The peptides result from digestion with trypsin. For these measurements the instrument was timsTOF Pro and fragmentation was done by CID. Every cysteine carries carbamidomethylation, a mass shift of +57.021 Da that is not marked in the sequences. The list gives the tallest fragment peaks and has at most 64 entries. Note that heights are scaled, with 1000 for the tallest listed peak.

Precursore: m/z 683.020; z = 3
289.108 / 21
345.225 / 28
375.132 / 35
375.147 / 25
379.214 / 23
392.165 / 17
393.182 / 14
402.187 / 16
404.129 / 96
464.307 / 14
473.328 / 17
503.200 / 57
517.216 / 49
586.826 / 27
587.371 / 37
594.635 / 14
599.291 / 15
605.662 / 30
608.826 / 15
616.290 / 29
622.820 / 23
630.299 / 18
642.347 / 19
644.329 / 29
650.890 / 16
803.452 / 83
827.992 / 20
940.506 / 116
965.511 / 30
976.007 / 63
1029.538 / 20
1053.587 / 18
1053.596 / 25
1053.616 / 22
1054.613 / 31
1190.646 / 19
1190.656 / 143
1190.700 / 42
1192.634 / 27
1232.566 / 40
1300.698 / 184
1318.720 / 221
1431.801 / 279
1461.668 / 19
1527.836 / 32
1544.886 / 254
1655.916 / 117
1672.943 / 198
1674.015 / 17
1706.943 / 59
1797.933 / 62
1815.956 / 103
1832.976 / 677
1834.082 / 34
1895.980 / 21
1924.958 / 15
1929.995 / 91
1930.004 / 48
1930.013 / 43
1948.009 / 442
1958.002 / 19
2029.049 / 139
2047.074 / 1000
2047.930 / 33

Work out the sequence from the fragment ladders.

Precursor at m/z 683.020 and 3+, hence neutral mass 2046.038 Da.

y series, reading in from the C-terminus, initial value water plus a proton (19.018):
y? 345.225: +326.207 = residues not identified by this step
y? 473.328: +128.103 = K
y? 587.371: +114.043 = N
y? 803.452: +216.081 = a gap that fits D + T, or E + S (order open)
y? 940.506: +137.054 = H
y? 1053.587: +113.081 = L/I
y? 1190.646: +137.059 = H
y? 1318.720: +128.074 = Q
y? 1431.801: +113.081 = L/I
y? 1544.886: +113.085 = L/I
y? 1672.943: +128.057 = Q
y? 1832.976: +160.033 = C(+57.02)
y? 1948.009: +115.033 = D
Step from the final y ion to the whole peptide (MH+): 99.04 = V

For the b series, read from the N-terminus and start from a proton (1.007):
b? 375.132: +374.125 = residues not identified by this step
b? 503.200: +128.068 = Q
b? 616.290: +113.090 = L/I

Combined: VDCQLLQHLH[216.081]NK[326.207]. These steps give only the mass of each gap. L is written for L/I.

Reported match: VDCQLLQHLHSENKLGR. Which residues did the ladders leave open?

SE weighs 216.075, for the gap of 216.081.
LGR weighs 326.207, for the gap of 326.207.
Calculated mass 2046.043 Da; observed 2046.038 Da.

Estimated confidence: 0.99
Fragment ions: 345.225 is y3, 473.328 is y4, 587.371 is y5, 803.452 is y7, 940.506 is y8, 1053.587 is y9, 1190.646 is y10, 1318.720 is y11, 1431.801 is y12, 1544.886 is y13, 1672.943 is y14, 1832.976 is y15, 1948.009 is y16, 375.132 is b3, 503.200 is b4, 616.290 is b5, 622.820 is b10^2, 586.826 is y10-H2O^2, 1300.698 is y11-H2O, 1527.836 is y13-NH3, 1655.916 is y14-NH3, 1815.956 is y15-NH3, 1929.995 is y16-H2O, 965.511 is y16-H2O^2, 1797.933 is b15-H2O, 2047.074 is p, 379.214 is LQH internal, 402.187 is CQL internal, 404.129 is DCQ internal, 517.216 is DCQL internal